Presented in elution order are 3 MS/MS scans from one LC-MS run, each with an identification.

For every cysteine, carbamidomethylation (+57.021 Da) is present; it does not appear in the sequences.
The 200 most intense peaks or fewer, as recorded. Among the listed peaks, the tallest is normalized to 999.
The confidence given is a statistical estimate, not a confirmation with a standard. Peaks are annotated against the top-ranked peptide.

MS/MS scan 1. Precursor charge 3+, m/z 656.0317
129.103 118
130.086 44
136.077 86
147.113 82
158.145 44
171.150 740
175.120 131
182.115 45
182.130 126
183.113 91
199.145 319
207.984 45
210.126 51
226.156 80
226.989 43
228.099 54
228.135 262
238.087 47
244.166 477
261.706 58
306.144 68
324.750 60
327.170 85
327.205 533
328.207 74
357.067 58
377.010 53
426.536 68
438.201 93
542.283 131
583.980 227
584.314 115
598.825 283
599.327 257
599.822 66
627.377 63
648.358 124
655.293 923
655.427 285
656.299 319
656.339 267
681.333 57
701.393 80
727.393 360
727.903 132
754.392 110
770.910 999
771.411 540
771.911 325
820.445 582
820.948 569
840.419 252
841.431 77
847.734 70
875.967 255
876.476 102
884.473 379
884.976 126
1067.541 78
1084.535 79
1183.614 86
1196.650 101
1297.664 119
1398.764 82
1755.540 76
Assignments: y1 147.113, y2 244.166, y8 840.419, y10++ 542.283, y11 1196.650, y11++ 598.825, y12++ 648.358, y14++ 727.393, y15++ 770.910, y16++ 820.445, y17++ 884.473, b2 199.145, b3 327.205, y1-H2O 129.103, y1-NH3 130.086, y2-H2O 226.156, y17-NH3++ 875.967, a2 171.150, int(VQ) 228.135, b3 13C 328.207, y11++ 13C 599.327, y15++ 13C 771.411, y15++ 13C2 771.911, y16++ 13C 820.948, y17-NH3++ 13C 876.476, y17++ 13C 884.976
Leading candidate: VVQVSGTVISRPAGQENPK
Confidence: firm
Modified residues: none | Calculated monoisotopic mass: 1965.0643 Da | Matched intensity: 64% | Protein match: Aspartate--tRNA ligase, mitochondrial (DARS2, Q6PI48)

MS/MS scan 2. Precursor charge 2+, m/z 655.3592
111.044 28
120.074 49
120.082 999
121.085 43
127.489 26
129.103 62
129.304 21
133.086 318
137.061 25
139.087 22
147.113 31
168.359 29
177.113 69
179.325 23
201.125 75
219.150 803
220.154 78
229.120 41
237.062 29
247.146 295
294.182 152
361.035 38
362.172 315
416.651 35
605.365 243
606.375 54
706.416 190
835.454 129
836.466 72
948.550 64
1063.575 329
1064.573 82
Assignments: y1 147.113, y2 294.182, y5 605.365, y6 706.416, y7 835.454, y8 948.550, y9 1063.575, b2 247.146, b3 362.172, y1-H2O 129.103, a2 219.150, int(DI-CO) 201.125, int(DI) 229.120, immonium F 120.082, immonium F 13C 121.085, a2 13C 220.154, y9 13C 1064.573
Leading candidate: FVDIETPTLFK
Confidence: firm
Modified residues: none | Calculated monoisotopic mass: 1308.6966 Da | Matched intensity: 82% | Protein match: Aspartate--tRNA ligase, mitochondrial (DARS2, Q6PI48)

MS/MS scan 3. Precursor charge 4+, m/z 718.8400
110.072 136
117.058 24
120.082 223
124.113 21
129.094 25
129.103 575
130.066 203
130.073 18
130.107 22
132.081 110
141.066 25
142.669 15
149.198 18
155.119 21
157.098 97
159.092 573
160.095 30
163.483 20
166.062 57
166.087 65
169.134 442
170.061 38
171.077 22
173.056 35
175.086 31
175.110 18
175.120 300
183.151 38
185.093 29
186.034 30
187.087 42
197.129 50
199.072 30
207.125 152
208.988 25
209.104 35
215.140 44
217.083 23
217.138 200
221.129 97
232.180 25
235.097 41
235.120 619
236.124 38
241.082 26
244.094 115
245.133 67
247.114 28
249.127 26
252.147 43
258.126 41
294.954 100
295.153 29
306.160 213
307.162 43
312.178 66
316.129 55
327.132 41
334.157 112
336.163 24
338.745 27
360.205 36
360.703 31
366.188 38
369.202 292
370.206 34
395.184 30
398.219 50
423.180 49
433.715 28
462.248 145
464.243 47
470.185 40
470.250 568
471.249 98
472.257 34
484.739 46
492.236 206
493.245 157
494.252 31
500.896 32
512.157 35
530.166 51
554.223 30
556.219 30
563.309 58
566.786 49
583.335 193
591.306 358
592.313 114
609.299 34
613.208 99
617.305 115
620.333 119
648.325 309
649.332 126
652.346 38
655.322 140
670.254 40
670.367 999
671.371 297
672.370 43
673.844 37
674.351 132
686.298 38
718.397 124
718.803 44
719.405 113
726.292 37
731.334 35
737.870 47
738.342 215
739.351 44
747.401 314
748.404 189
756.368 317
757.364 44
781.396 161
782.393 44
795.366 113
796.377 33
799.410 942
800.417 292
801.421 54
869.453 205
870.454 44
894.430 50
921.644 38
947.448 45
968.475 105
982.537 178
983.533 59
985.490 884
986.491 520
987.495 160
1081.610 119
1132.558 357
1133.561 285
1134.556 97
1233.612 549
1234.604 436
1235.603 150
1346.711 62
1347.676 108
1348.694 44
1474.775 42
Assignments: y1 175.120, y2 312.178, y3 369.202, y4 470.250, y5 583.335, y6 670.367, y7 799.410, y8 985.490, y9 1132.558, y9++ 566.786, y10 1233.612, y10++ 617.305, y11++ 673.844, y2-NH3 295.153, y7-H2O 781.396, y8-NH3 968.475, y8-NH3++ 484.739, int(DG) 173.056, int(IT-H2O) 197.129, int(TD-H2O) 199.072, int(PH-CO) 207.125, int(HA) 209.104, int(IT) 215.140, int(TD) 217.083, int(TF-CO) 221.129, int(PH) 235.120, int(DGA) 244.094, int(TF) 249.127, int(AW) 258.126, int(PHA) 306.160, int(WE) 316.129, int(FW) 334.157, int(HAW) 395.184, int(PHAW) 492.236, int(HAWV) 494.252, int(PHAWV) 591.306, immonium H 110.072, immonium F 120.082, immonium W 159.092, immonium W 13C 160.095, int(PH) 13C 236.124, int(PHA) 13C 307.162, y3 13C 370.206, y4 13C 471.249, y4 13C2 472.257, int(PHAWV) 13C 592.313, y6 13C 671.371, y6 13C2 672.370, y7-H2O 13C 782.393, y7 13C 800.417, y7 13C2 801.421, y8 13C 986.491, y8 13C2 987.495, y9 13C 1133.561, y9 13C2 1134.556
Leading candidate: (carb)-VPHAWVMTCGTDGAITFWESLTGHR
Confidence: firm
Modified residues: carbamylation on the N-terminus | Calculated monoisotopic mass: 2871.3221 Da | Matched intensity: 59% | Protein match: Centrosomal protein of 76 kDa (CEP76, Q8TAP6)

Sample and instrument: Sample species: Homo sapiens. Method used for fragmentation: HCD.